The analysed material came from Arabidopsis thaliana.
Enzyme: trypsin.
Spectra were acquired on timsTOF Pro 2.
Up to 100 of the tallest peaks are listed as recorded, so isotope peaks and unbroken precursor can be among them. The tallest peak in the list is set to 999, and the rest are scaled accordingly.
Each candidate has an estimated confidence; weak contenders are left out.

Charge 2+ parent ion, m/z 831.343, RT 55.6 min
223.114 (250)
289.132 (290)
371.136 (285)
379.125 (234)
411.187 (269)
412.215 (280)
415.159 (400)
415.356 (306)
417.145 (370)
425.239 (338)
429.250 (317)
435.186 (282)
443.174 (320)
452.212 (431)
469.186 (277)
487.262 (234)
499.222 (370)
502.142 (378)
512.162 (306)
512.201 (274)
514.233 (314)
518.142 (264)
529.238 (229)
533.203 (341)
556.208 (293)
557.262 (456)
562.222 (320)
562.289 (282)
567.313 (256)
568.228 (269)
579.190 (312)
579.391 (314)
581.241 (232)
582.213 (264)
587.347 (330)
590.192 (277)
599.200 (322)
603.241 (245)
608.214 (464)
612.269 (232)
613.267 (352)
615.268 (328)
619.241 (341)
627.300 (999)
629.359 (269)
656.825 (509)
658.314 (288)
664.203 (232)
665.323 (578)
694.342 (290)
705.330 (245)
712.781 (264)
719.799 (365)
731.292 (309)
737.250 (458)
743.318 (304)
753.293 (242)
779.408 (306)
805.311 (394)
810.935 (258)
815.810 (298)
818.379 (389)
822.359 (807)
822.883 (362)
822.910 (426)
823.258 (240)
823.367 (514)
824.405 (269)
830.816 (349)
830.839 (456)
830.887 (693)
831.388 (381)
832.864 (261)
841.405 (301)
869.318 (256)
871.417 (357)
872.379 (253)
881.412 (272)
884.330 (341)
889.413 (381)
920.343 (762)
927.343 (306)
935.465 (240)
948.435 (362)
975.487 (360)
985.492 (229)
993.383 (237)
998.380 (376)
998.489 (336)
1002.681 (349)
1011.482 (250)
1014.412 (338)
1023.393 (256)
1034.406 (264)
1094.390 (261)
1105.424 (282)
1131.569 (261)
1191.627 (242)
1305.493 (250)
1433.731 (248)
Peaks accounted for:
m/z 411.187: y4+
m/z 557.262: b5+
m/z 872.379: b8-NH3+
m/z 889.413: b8+
m/z 920.343: y8+
m/z 1034.406: y9+
m/z 1105.424: y10+
Call: DLVNDANFDC(+57.02)SSTGF
Est. probability: 0.55
Next best: something else 0.45
Measured neutral mass: 1660.671 Da